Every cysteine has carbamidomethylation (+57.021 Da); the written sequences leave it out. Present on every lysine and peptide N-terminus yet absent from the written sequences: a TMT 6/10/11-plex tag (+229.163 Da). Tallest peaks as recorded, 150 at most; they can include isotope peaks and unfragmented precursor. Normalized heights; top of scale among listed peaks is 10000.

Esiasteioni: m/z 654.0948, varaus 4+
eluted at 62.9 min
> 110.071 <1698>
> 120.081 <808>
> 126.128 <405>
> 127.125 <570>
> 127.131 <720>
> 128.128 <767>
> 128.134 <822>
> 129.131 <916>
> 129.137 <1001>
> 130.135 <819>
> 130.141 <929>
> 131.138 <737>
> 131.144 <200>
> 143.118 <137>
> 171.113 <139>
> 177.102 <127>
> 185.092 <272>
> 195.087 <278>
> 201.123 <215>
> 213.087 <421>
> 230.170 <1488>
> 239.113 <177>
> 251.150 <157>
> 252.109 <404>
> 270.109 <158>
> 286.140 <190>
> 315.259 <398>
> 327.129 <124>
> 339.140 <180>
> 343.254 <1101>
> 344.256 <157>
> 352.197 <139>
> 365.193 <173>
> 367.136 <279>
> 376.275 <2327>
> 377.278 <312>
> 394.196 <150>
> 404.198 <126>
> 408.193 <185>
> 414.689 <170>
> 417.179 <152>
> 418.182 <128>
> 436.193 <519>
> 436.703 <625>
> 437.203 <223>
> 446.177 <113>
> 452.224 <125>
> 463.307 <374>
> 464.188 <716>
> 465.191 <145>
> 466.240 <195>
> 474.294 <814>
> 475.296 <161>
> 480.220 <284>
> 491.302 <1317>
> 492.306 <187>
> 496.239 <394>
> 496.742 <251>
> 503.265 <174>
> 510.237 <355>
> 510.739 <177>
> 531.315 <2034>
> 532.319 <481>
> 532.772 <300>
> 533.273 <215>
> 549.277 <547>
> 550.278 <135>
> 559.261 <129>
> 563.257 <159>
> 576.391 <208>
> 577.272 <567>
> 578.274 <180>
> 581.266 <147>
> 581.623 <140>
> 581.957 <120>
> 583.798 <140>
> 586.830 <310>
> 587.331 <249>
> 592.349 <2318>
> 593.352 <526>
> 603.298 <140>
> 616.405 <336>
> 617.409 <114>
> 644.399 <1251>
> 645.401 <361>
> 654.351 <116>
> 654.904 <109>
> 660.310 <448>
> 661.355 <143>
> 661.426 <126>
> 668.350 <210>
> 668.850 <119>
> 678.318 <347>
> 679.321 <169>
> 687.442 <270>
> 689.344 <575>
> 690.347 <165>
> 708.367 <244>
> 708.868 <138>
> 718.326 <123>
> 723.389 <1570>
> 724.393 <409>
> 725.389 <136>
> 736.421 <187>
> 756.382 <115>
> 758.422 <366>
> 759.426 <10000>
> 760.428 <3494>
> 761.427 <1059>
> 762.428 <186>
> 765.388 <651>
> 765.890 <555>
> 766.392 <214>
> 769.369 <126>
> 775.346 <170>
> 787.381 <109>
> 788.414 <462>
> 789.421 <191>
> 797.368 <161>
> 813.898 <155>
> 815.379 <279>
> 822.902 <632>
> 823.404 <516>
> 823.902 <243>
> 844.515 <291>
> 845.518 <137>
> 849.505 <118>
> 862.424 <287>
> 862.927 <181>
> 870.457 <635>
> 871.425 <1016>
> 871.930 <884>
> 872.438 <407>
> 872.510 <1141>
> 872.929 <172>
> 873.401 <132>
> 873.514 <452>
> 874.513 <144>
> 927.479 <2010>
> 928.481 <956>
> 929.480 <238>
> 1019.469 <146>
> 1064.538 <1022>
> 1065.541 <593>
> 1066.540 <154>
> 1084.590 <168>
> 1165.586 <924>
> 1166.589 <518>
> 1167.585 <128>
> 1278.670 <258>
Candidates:
1) IMGLDLPDGGHLTHGFMTDK (0.99)
Monoisotopic mass: 2612.3497 Da | Mass error: +0.2 ppm | Backbone bonds with an ion: 18 of 19 | From protein: Serine hydroxymethyltransferase, cytosolic (Shmt1, P50431) | Species: Mus musculus | Precursor neutral mass: 2612.350 Da
Peaks accounted for:
376.28  y1 +K
491.30  y2 +D
592.35  y3 +T
723.39  y4 +M
870.46  y5 +F
927.48  y6 +G
1064.54  y7 +H
532.77  y7 2+
1165.59  y8 +T
1278.67  y9 +L
708.37  y10 2+ +H
765.39  y12 2+ +GG
822.90  y13 2+ +D
871.43  y14 2+ +P
343.25  b1 +I
474.29  b2 +M
531.32  b3 +G
644.40  b4 +L
759.43  b5 +D
872.51  b6 +L
1084.59  b8 +PD
668.35  b11 2+ +GGH
756.38  y12-H2O 2+
813.90  y13-H2O 2+
862.42  y14-H2O 2+
315.26  a1
616.41  a4
844.52  a6
143.12  internal-GL-CO
171.11  internal-GL
185.09  internal-PD-CO
195.09  internal-GH
213.09  internal-PD
239.11  internal-TH
251.15  internal-HL
252.11  internal-GGH
270.11  internal-PDG
286.14  internal-GLD
327.13  internal-PDGG
352.20  internal-HLT
365.19  internal-GGHL
367.14  internal-DGGH
417.18  internal-MGLD
464.19  internal-PDGGH
577.27  internal-PDGGHL
110.07  immonium H
120.08  immonium F
230.17  cleaved tag
126.13  reporter
127.13  reporter
127.13  reporter
128.13  reporter
128.13  reporter
129.13  reporter
129.14  reporter
130.14  reporter
130.14  reporter
131.14  reporter
131.14  reporter
344.26  b1 isotope
377.28  y1 isotope
465.19  internal-PDGGH isotope
475.30  b2 isotope
492.31  y2 isotope
532.32  b3 isotope
533.27  y7 2+ isotope
578.27  internal-PDGGHL isotope
593.35  y3 isotope
617.41  a4 isotope
645.40  b4 isotope
668.85  b11 2+ isotope
708.87  y10 2+ isotope
724.39  y4 isotope
760.43  b5 isotope
761.43  b5 2nd isotope
762.43  b5 3rd isotope
765.89  y12 2+ isotope
766.39  y12 2+ 2nd isotope
823.40  y13 2+ isotope
823.90  y13 2+ 2nd isotope
845.52  a6 isotope
862.93  y14-H2O 2+ isotope
871.93  y14 2+ isotope
872.44  y14 2+ 2nd isotope
873.51  b6 isotope
874.51  b6 2nd isotope
928.48  y6 isotope
929.48  y6 2nd isotope
1065.54  y7 isotope
1066.54  y7 2nd isotope
1166.59  y8 isotope
1167.59  y8 2nd isotope
Probable second peptide in the scan: EGSWVPPELCLSK (3+), giving y2 463.31, b3 503.27, y3 576.39, b4 689.34, y4 736.42, b5 788.41, y5 849.51

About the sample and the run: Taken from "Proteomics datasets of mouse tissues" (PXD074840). Species sampled: Mus musculus. The sample: strain: C57BL/6N; sex: male and female mixed in TMT set. For digestion, trypsin was used. Peptides were fragmented with HCD and the spectra were recorded on Orbitrap Exploris 240.